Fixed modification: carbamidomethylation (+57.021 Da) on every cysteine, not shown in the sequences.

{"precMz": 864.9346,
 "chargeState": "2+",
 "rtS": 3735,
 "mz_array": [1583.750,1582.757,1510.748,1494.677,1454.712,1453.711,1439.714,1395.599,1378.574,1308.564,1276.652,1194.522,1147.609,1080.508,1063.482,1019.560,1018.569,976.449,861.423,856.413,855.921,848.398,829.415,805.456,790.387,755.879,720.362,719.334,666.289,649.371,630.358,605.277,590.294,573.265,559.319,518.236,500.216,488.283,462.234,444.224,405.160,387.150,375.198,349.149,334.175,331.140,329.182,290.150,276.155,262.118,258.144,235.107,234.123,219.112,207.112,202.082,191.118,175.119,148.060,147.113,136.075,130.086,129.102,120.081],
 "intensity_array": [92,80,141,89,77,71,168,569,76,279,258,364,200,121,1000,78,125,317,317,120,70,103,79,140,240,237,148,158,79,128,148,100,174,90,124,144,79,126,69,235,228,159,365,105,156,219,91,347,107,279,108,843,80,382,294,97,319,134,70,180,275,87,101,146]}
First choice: AFAYEENVRPYLEK
Confidence in the match: 99%
Mods: none; Chemical formula: C80H117N19O24; Share of listed intensity explained: 42%; Neutral mass: 1727.855 Da; Order taken from the database: N7-V8, P10-L12
Assignments: 120.081: Imm-F | 129.102: y1-H2O | 130.086: y1-NH3 | 136.075: Imm-Y | 147.113: y1 | 191.118: a2 | 219.112: b2 | 258.144: y2-H2O | 276.155: y2 | 290.150: b3 | 720.362: y11 2+ | 755.879: y12 2+ | 805.456: y6 | 829.415: y13 2+ | 855.921: precursor-H2O 2+ | 856.413: precursor-NH3 2+ | 1018.569: y8 | 1063.482: b9-NH3 | 1080.508: b9 | 1147.609: y9 | 1276.652: y10 | 1439.714: y11 | 1453.711: b12 | 1454.712: b12 iso1 | 1510.748: y12 | 1582.757: b13 | 1583.750: b13 iso1
Looks chimeric with: YAVSNMSDACAAIAER/2 at m/z 864.89, with 175.119: y1 | 235.107: b2 | 334.175: b3 | 375.198: y3 | 488.283: y4 | 559.319: y5 | 630.358: y6 | 666.289: b6 | 790.387: y7 | 861.423: y8 | 976.449: y9 | 1194.522: y11 | 1308.564: y12 | 1395.599: y13

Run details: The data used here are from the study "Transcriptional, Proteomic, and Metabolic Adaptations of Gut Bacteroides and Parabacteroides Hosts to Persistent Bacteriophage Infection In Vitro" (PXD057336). The proteins had been digested by trypsin. Measured on Orbitrap Exploris 480 (HCD).